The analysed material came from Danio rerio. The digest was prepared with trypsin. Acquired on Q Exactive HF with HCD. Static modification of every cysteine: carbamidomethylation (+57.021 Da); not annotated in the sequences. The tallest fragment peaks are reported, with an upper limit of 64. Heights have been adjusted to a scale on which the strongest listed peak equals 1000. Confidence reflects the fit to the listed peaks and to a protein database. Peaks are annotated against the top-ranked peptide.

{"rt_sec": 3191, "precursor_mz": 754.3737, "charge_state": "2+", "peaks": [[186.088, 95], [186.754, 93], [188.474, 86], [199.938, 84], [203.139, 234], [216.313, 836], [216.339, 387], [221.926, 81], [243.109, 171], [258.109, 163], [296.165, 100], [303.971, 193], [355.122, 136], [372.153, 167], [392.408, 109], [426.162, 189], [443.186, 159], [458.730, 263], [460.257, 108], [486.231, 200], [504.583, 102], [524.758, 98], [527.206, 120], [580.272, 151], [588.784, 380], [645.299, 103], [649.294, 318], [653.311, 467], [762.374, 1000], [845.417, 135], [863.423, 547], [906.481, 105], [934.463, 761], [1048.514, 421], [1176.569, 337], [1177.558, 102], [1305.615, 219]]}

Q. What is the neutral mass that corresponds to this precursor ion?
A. It is 1506.733 Da, since (m/z − 1.00728) × 2 gives that value.

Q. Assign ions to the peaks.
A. 203.14 [y2+] | 486.23 [b4+] | 649.29 [b5+] | 762.37 [b6+] | 863.42 [b7+] | 934.46 [b8+] | 1048.51 [b9+] | 524.76 [b9++] | 1176.57 [b10+] | 588.78 [b10++] | 1305.62 [b11+] | 653.31 [b11++] | 845.42 [b7-H2O+] | 458.73 [b8-H2O++] | 580.27 [b10-NH3++] | 186.09 [int(AN)] | 243.11 [int(NQ)] | 258.11 [int(QE)] | 372.15 [int(NQE)] | 443.19 [int(ANQE)]

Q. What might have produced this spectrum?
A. RAEEYLTANQEAL
Probability correct: 99%

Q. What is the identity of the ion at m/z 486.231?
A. Peak at m/z 486.231, assigned b4+: the first 4 residues (RAEE), charge 1+.